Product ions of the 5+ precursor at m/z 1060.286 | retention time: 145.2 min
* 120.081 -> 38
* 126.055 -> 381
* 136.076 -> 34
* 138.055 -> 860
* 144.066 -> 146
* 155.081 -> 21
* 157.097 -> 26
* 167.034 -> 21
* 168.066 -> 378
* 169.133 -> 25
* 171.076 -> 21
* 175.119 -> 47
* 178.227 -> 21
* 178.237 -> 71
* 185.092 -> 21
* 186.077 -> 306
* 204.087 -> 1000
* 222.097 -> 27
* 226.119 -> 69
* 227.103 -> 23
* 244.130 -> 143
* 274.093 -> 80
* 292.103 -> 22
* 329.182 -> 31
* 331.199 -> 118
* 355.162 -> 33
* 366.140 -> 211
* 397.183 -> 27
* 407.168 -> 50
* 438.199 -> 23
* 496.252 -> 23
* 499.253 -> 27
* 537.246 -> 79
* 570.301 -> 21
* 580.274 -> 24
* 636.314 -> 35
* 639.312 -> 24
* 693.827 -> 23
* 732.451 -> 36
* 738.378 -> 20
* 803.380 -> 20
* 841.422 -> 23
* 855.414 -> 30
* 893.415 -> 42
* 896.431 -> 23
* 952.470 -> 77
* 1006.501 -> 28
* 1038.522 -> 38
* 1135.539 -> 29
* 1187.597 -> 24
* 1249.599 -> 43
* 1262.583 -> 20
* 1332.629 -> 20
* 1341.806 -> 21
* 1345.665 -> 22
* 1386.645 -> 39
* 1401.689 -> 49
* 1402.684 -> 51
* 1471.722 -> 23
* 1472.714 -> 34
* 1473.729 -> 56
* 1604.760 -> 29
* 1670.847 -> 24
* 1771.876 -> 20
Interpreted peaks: nothing assigned
Rank 1: none found
Observed mass: 5296.394 Da

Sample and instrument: The origin of the sample is Homo sapiens. Peptides were generated by digestion with trypsin. Recorded with HCD fragmentation (instrument: Orbitrap Fusion Lumos).